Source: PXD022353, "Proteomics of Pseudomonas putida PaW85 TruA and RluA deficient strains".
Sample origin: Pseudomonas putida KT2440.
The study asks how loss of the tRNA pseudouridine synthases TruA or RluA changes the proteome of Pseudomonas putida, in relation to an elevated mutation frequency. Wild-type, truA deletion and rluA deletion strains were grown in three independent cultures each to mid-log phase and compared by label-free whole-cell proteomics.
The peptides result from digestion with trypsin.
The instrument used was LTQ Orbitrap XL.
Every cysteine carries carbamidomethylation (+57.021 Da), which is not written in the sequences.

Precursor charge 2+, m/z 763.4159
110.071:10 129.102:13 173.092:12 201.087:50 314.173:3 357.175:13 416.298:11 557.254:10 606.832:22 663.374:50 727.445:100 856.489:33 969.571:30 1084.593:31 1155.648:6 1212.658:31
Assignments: y3 +RLK at 416.298, y6 +PVD at 727.445, y7 +E at 856.489, y8 +L at 969.571, y9 +D at 1084.593, y10 +A at 1155.648, y11 +G at 1212.658, y11^2+ at 606.832, y12^2+ +L at 663.374, b2 +AE at 201.087, b3 +L at 314.173, b6 +GAD at 557.254, y1-H2O at 129.102, a2 at 173.092, int. LGAD at 357.175
Best candidate: AELGADLEPVDRLK
Assignment confidence: 0.99
Mods: none | Elemental formula: C66H112N18O23 | Backbone bonds with an ion: 8 of 13 | Source protein: Acetyl-coenzyme A carboxylase carboxyl transferase subunit beta (accD, Q88LD9) | Protein positions: 75-88 | Measured neutral mass: 1524.817 Da | Order not fixed by the main ion series: A1-E2, P9-D11, R12-K14